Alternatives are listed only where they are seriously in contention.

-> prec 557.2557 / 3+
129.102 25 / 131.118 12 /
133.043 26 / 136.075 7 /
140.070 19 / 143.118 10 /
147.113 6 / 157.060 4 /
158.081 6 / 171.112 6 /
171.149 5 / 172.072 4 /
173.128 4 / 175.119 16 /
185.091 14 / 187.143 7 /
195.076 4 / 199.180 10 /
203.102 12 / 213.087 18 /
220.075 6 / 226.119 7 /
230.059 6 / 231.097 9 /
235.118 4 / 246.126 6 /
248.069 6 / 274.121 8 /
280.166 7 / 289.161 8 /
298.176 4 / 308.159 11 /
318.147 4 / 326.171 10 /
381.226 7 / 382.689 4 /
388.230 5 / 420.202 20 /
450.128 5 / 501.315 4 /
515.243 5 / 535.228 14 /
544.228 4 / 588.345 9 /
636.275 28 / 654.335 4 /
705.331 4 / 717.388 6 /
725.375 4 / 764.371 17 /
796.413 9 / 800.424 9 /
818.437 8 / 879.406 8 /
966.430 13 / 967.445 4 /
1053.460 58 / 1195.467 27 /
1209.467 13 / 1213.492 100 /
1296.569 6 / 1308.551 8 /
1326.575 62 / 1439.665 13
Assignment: ETILC(cam)SSDKTDMNR
Probability: 99%
PTMs: carbamidomethylation on C5 | Molecular formula: C65H112N20O27S2 | Error: +0.3 ppm | Share of listed intensity explained: 60% | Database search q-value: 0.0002 | Source protein: Calsyntenin-1 (CLSTN1, O94985) | Protein positions: 402-415 | Measured neutral mass: 1668.745 Da | Stretches of unproven order: E1-T2
What each peak is: 1213.49 y10+, 1326.58 y11+, 1053.46 y9+, 636.28 y5+, 133.04 imm(C(cam)), 420.20 y3+, 213.09 b2-H2O+, 764.37 y6+, 175.12 y1+, 535.23 y4+, 966.43 y8+, 1439.67 y12+, 203.10 a2+, 326.17 b3-H2O+, 231.10 b2+, 879.41 y7+, 274.12 int LC(cam), 289.16 y2+, 246.13 int LC(cam)-CO, 230.06 int C(cam)S-H2O, 248.07 int C(cam)S, 220.08 int C(cam)S-CO, 450.13 int C(cam)SSD, 382.69 y6++

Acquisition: Taxon: Homo sapiens. Recorded for this sample: material: cerebrospinal fluid. Cleaved with trypsin. The experiment used Q Exactive as its mass spectrometer. Note that fragments of known charge are reported as if singly charged.